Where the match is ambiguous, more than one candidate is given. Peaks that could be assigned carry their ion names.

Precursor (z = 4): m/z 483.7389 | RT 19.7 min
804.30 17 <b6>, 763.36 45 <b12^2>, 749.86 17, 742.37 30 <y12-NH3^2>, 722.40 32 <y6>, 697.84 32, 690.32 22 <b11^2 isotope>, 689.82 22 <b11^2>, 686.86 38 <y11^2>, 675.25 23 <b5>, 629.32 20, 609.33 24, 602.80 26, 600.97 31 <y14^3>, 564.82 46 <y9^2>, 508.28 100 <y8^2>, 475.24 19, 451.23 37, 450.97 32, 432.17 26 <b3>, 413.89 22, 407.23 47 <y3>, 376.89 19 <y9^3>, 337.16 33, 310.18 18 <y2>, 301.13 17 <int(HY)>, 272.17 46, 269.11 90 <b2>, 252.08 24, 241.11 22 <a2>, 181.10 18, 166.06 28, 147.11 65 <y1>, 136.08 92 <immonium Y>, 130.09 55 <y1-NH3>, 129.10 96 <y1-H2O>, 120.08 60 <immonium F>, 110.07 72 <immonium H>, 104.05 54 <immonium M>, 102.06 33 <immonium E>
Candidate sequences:
1) MHYQDELHRPAFPYK: 99%
Modifications: none | Calculated monoisotopic mass: 1930.9148 Da | Explained intensity: 76% | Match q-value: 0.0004 | Measured neutral mass: 1930.926 Da | Specificity: one end was not made by the enzyme | Residues whose order the peaks leave open: H8-R9, P10-A11

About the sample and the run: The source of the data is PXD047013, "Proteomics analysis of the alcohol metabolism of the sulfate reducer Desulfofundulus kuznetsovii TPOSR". In terms of species, the sample is from Desulfofundulus sp. TPOSR. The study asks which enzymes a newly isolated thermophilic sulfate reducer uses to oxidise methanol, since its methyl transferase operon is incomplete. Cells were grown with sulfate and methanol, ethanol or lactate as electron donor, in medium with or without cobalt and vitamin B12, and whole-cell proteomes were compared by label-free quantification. Recorded for this sample: strain: TPOSR (DSM 110707); genome: GCF_011393055.1; material: cells; treatment: methanol (20 mM) as electron donor; time: mid-exponential phase. For digestion, trypsin was used. Acquired on Orbitrap Exploris 480 with HCD.